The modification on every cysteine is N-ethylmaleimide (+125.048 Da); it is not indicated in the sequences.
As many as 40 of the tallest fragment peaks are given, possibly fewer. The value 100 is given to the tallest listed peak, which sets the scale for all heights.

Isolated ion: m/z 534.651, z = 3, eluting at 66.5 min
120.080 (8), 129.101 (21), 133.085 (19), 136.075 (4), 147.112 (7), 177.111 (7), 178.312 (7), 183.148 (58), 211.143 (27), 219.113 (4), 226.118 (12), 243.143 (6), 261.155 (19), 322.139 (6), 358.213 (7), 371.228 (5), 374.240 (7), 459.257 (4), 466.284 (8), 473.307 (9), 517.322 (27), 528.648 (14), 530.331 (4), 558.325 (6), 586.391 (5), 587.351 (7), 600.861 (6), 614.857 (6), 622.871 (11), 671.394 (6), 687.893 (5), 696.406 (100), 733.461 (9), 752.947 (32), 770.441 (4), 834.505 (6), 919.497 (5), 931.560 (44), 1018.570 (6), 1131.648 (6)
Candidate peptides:
* PLFANKPTFIVINK	99%
Elemental formula: C78H124N18O18
Theoretical neutral mass: 1600.9341 Da
Matched intensity: 78%
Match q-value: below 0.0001
Neutral mass: 1600.931 Da
Stretches of unproven order: none
Matched peaks:
ion	m/z
y12++	696.406
a2	183.148
y8	931.560
y13++	752.947
b2	211.143
y1-H2O	129.101
y2	261.155
prec-H2O+++	528.648
y11++	622.871
y4	473.307
y6	733.461
y8++	466.284
imm. F	120.080
y1	147.112
y3	374.240
b3	358.213
y10++	587.351
y2-H2O	243.143
b11++	614.857
y7	834.505
int PTFIV	558.325
y12-NH3++	687.893
y5	586.391
int PTFI	459.257
y9++	530.331
int FA	219.113

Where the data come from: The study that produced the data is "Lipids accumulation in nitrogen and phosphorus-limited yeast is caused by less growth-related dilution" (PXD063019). Species in the dataset: Yarrowia lipolytica and Rhodotorula toruloides. Recorded for this sample: strain: IFO0880; material: cells; method: label-free data-dependent acquisition, Orbitrap Fusion Lumos. The proteins were cleaved with trypsin. Precursor fragmentation: HCD.